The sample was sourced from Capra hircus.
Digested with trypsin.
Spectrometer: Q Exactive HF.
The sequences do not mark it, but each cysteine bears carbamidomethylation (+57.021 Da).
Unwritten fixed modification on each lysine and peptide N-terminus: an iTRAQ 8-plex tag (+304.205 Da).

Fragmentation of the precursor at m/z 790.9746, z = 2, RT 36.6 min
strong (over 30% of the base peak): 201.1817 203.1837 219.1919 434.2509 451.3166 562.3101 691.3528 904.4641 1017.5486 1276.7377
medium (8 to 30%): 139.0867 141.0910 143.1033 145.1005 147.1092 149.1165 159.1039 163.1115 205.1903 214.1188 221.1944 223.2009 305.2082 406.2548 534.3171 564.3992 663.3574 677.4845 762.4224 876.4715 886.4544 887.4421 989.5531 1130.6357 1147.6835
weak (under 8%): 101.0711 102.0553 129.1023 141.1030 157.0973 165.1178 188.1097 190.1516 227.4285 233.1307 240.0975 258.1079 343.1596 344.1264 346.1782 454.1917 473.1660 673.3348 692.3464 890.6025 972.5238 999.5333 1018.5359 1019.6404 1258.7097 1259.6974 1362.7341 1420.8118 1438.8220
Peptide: EQEVNILK
Assignment confidence: 99%
Alternative assignments: none
Molecular formula: C56[13C]14H121N17[15N]2O21
Theoretical neutral mass: 1579.9395 Da
Explained intensity: 55%
Bond coverage: 6 of 7
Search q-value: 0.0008
Observed mass: 1579.935 Da
Order not fixed by the main ion series: V4-N5
What each peak is: immonium Q = 101.0711, immonium E = 102.0553, int. VN = 214.1188, int. QE-H2O = 240.0975, int. QE = 258.1079, int. EVN = 343.1596, a1 = 406.2548, b1 = 434.2509, y1 = 451.3166, a2 = 534.3171, b2 = 562.3101, y2 = 564.3992, a3 = 663.3574, b3-H2O = 673.3348, y3 = 677.4845, b3 = 691.3528, a5 = 876.4715, b5-H2O = 886.4544, b5-NH3 = 887.4421, y5 = 890.6025, b5 = 904.4641, a6 = 989.5531, b6-H2O = 999.5333, b6 = 1017.5486, y6 = 1019.6404, b7 = 1130.6357, y7 = 1147.6835